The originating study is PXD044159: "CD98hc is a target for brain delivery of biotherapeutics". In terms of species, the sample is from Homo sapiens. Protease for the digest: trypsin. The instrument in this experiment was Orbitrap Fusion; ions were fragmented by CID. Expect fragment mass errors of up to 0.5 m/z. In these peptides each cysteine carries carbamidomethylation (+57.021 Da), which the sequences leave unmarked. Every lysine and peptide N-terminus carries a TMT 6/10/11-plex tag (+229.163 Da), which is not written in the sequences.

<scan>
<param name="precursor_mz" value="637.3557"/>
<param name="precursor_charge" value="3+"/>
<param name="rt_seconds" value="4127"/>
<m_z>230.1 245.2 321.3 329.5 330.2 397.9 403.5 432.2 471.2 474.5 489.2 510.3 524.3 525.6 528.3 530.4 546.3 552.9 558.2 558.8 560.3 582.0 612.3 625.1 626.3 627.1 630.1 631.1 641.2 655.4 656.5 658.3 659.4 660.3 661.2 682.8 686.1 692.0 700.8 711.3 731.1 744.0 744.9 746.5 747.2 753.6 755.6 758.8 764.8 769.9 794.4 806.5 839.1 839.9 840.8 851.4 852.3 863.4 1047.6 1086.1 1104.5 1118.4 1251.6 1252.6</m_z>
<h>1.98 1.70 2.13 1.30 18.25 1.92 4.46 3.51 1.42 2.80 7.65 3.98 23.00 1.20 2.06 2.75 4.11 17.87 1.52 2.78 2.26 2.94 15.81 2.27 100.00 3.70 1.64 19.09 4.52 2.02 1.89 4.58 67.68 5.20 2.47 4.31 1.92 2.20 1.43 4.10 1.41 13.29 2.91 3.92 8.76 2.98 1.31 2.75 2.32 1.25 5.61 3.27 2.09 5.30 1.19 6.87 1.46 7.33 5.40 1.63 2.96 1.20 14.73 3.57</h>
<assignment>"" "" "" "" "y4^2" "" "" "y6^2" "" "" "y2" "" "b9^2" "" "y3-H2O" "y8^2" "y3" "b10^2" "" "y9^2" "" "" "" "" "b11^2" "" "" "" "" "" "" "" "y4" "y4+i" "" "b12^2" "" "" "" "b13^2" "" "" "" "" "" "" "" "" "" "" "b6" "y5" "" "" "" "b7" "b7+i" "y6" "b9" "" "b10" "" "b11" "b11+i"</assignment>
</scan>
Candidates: {"GPQGPQGPVGFP[Oxidation]GP[Oxidation]K": "90%"}
Molecular formula: C81[13C]8H138N20[15N]2O24
Calculated mass: 1909.0463 Da
Explained intensity: 68%
Bond coverage: 7 of 14
Species: Homo sapiens